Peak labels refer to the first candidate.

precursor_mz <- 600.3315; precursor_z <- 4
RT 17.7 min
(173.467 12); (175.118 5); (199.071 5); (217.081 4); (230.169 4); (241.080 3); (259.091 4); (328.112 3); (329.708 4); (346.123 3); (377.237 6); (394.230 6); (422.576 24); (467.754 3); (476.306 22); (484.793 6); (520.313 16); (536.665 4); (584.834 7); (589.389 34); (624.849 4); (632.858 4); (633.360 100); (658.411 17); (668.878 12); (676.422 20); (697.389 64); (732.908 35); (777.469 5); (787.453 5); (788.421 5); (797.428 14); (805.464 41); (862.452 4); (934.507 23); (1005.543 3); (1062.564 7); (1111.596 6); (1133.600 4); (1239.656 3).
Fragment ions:
633.360 y9++
697.389 y11++
805.464 b5+
732.908 y12++
589.389 b3+
422.576 y9+++
934.507 b6+
476.306 b2+
676.422 b4+
658.411 b4-H2O+
520.313 y7++
797.428 y13++
668.878 y10++
1062.564 b8+
584.834 y8++
377.237 b1+
484.793 y6++
787.453 b5-H2O+
788.421 y13-H2O++
199.071 int SE-H2O
777.469 a5+
175.118 y1+
217.081 int SE
624.849 y9-NH3++
259.091 int EE
230.169 intact tag
1133.600 b9+
1005.543 b7+
346.123 int SEE
241.080 int EE-H2O
328.112 int SEE-H2O
Likeliest peptide: (tmt)-FVLSEEAGAPEAHK(tmt)EAVR - very high, 99%
Modified residues: a TMT 6/10/11-plex tag on the N-terminus and a TMT 6/10/11-plex tag on K14
Molecular formula: C101[13C]8H174N26[15N]2O32
Theoretical neutral mass: 2397.3058 Da
Precursor mass error: -3.7 ppm
Bonds covered: 13 of 17
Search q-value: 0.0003
Species: Chaetomium thermophilum

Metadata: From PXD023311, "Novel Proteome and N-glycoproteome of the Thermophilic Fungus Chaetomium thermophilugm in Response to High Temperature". The origin of the sample is Thermochaetoides thermophila. Proteins were cut into peptides with trypsin. Run on Q Exactive Plus, fragmented with HCD.